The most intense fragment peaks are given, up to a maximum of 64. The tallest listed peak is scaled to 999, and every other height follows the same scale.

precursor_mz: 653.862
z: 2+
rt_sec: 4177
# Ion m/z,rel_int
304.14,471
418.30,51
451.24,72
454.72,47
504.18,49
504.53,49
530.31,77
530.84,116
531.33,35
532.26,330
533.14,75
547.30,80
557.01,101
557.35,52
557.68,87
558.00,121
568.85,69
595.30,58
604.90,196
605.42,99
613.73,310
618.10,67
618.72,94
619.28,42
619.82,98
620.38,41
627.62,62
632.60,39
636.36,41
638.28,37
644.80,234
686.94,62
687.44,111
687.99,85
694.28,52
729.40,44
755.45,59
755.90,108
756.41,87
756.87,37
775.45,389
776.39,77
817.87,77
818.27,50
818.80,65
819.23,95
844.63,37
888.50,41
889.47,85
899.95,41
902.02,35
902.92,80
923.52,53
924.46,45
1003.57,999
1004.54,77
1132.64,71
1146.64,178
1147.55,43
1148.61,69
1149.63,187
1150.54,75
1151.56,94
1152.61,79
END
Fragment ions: {"y2 +ER": 304.14, "y4 +LD": 532.26, "y7 +EID": 889.47, "b1 +[TMTpro]-I": 418.30, "b2 +E": 547.30, "b4 +ID": 775.45, "b5 +L": 888.50, "b6 +D": 1003.57, "b7 +E": 1132.64, "precursor-H2O 2+": 644.80, "y4 13C": 533.14, "b4 13C": 776.39, "b6 13C": 1004.54}
Proposed peptide: [TMTpro]-IEIDLDER
Match confidence: 0.98
Competing matches: none
PTMs: a TMTpro tag on the N-terminus
Monoisotopic mass: 1305.7101 Da
Bond coverage: 6 of 7
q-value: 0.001
Source protein: Tellurium resistance protein TerA (KY5_2440c, A0A291Q7C8)
Order taken from the database: I3-D4

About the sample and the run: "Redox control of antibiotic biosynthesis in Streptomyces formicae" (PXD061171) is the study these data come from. The biological source of the sample is Streptomyces formicae. Recorded for this sample: material: whole-cell biomass; medium: SFM agar; time: 5 days growth. Digestion was done with trypsin. Spectra from Orbitrap Eclipse, fragmentation method CID. MS2 resolution: low (0.5 m/z tolerance).